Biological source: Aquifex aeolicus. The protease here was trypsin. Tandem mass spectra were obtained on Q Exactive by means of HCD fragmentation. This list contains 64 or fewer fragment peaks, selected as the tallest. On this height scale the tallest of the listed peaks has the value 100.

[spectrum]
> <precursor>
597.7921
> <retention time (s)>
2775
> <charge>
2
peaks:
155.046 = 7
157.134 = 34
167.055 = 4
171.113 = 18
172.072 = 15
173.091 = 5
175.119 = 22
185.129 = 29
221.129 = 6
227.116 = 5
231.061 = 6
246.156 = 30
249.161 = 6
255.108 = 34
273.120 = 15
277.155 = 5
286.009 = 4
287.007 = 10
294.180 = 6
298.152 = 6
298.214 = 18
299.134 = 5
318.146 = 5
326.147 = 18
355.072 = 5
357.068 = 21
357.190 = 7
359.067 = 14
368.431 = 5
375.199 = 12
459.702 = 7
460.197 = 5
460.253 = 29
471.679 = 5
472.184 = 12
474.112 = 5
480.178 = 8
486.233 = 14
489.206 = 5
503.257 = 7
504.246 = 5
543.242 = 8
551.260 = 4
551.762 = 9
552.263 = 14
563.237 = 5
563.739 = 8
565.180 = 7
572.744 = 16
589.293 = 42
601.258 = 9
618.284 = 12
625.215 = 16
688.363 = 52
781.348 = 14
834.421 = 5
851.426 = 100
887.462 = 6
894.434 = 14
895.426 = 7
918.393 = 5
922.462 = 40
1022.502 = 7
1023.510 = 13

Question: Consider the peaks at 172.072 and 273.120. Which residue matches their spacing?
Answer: They sit 101.048 apart, and that matches threonine (T) (residue mass 101.048).

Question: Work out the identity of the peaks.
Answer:
y1 +R 175.119
y4 +GVE 460.253
y5 +E 589.293
y6 +V 688.363
y7 +Y 851.426
y8 +A 922.462
y9 +T 1023.510
b2 +GN 172.072
b3 +T 273.120
y9-H2O++ 503.257
b2-NH3 155.046
b3-H2O 255.108
b4-H2O 326.147
b5-H2O 489.206
internal TA 173.091

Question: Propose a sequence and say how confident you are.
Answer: {"GNTAYVEGVER": 0.99}

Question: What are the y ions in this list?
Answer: y1, y4, y5, y6, y7, y8 and y9.

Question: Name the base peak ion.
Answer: The peak at m/z 851.426 is y7: the last 7 residues (YVEGVER), charge 1+.

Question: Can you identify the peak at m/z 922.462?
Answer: m/z 922.462 corresponds to y8, i.e. the last 8 residues (AYVEGVER), charge 1+.